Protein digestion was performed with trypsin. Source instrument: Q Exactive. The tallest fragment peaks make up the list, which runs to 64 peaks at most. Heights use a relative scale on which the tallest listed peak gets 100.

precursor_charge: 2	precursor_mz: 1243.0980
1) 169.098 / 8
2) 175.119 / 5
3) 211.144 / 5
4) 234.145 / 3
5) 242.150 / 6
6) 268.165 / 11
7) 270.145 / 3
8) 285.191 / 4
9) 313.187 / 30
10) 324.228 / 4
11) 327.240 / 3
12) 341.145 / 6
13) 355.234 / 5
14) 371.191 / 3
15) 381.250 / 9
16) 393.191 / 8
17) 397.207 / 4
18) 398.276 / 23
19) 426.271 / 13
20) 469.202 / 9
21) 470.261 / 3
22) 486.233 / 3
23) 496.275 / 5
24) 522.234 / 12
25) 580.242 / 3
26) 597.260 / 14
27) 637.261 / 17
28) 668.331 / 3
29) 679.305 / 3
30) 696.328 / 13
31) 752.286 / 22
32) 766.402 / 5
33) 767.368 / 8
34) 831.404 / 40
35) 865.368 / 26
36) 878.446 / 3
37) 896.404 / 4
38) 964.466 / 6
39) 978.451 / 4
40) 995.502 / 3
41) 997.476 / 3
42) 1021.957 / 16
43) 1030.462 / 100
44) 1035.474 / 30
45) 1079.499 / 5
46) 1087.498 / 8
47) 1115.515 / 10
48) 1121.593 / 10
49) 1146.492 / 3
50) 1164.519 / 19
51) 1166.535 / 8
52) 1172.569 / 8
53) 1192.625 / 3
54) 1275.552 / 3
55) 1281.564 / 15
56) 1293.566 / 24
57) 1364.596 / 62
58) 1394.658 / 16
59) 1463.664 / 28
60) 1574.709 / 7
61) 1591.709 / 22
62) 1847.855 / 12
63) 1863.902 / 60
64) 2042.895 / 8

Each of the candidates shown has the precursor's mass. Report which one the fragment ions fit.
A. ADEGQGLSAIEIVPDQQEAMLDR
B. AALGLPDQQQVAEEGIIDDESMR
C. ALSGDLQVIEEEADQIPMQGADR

Candidate B, AALGLPDQQQVAEEGIIDDESMR. Number of matched b and y ions: 1 for A, 21 for B and 1 for C.

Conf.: near certain, 99%
Annotated peaks:
mz,ion
175.119,y1
211.144,int LP
242.150,int ALG
268.165,int GLP
285.191,a4
313.187,b4
341.145,int PDQ
355.234,int ALGL
381.250,int LGLP
393.191,y3
398.276,a5
426.271,b5
469.202,int PDQQ
522.234,y4
597.260,int PDQQQ
637.261,y5
696.328,int PDQQQV
752.286,y6
766.402,b8
865.368,y7
978.451,y8
1021.957,y18-NH3++
1030.462,y18++
1035.474,y9
1115.515,y20++
1121.593,b11
1164.519,y10
1192.625,b12
1275.552,y11-H2O
1293.566,y11
1364.596,y12
1463.664,y13
1574.709,y14-NH3
1591.709,y14
1847.855,y16
2042.895,y18-NH3